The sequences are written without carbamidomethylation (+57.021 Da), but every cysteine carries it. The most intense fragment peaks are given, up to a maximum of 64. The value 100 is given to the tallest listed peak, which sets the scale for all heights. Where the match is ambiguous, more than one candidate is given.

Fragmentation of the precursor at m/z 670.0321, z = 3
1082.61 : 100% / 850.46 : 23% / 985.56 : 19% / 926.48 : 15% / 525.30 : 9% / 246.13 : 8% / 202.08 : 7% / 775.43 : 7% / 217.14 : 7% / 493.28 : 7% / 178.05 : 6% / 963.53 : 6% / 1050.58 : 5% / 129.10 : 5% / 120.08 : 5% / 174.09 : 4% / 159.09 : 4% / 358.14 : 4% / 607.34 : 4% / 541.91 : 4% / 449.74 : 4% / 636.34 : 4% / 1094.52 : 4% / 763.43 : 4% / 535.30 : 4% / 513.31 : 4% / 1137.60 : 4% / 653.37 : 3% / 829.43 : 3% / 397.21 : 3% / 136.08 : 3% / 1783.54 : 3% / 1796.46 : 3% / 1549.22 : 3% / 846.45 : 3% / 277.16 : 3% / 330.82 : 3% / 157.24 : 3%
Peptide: DKTTVHIMPDTPEVLLAK 0.60 / another sequence or form 0.40
Observed mass: 2007.074 Da
Identified fragments: y1-H2O at 129.10, y9++ at 493.28, b8 at 926.48, y9 at 985.56, y10 at 1082.61

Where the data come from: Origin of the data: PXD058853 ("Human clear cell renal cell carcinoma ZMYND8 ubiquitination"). The biological material was derived from Homo sapiens. Experimental condition: strain: HEK293T; material: cell lysate immunoprecipitate; genotype: overexpression of tagged ZMYND8, ubiquitin and SPOP. Peptides were generated by digestion with trypsin. Acquired on LTQ Orbitrap Elite. Fragment peaks have been charge-reduced to 1+ wherever their charge could be determined.